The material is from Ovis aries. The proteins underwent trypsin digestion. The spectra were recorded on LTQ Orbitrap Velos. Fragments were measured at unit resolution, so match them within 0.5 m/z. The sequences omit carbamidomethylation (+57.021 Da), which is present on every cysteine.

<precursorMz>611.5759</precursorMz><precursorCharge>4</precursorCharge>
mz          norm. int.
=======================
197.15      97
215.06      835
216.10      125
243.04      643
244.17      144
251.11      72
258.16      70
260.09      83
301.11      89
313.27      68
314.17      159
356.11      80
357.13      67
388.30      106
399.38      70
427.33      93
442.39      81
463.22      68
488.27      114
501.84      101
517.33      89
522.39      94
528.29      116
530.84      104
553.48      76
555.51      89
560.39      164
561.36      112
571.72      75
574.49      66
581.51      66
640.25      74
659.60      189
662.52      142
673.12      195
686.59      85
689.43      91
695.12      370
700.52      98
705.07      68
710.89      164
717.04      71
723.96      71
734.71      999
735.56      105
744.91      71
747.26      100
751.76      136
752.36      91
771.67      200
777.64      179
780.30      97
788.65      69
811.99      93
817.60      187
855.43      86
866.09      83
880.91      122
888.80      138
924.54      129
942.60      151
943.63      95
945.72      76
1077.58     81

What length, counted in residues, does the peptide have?
23 residues.

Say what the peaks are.
215.06 (a2), 243.04 (b2), 260.09 (y2), 314.17 (b3), 388.30 (y3), 399.38 (a4), 427.33 (b4), 517.33 (y4), 528.29 (b11 2+), 555.51 (b5), 659.60 (y11 2+), 689.43 (y6), 695.12 (y12 2+), 710.89 (y20 3+), 734.71 (y21 3+), 751.76 (y13 2+), 777.64 (y22 3+), 817.60 (y7), 855.43 (b9), 880.91 (y17 2+), 888.80 (y8), 924.54 (b10-H2O), 942.60 (b10), 943.63 (b10 isotope)

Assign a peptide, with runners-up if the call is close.
LEALKEGGGSLAEYHAKATEQLK
Est. probability: 0.99
Could also be: none found

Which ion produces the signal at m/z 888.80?
The signal at m/z 888.80 is annotated y8: the last 8 residues (AKATEQLK), charge 1+.

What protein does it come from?
Apolipoprotein A-I (JEQ12_005951, A0A835ZSR3), residues 201 to 223; number of other genes with the same peptide: 1.

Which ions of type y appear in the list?
y2, y3, y4, y6, y7, y8, y11, y12, y13, y17, y20, y21 and y22.